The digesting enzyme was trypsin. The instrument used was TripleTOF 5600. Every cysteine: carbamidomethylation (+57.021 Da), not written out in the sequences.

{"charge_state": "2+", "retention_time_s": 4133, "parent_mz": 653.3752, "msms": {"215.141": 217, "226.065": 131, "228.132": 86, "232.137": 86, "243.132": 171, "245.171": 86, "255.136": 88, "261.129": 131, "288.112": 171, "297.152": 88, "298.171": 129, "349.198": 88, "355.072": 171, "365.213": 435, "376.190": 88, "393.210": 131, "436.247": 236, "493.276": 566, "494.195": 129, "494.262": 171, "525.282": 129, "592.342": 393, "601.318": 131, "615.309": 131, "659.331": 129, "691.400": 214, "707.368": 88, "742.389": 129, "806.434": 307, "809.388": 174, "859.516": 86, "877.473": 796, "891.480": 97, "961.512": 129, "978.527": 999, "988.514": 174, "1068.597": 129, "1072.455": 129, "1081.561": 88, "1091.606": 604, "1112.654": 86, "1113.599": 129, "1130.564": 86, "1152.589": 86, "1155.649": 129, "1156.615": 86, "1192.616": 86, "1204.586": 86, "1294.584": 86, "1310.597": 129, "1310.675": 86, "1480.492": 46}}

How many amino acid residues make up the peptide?
13 residues.

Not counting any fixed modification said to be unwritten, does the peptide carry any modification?
No, there is none to report.

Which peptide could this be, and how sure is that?
- LTLTADVVGAFAK	0.99

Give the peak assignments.
365.213 → y3 +FAK
436.247 → y4 +A
493.276 → y5 +G
592.342 → y6 +V
691.400 → y7 +V
806.434 → y8 +D
877.473 → y9 +A
978.527 → y10 +T
1091.606 → y11 +L
215.141 → b2 +LT
961.512 → y10-17
228.132 → int. VGA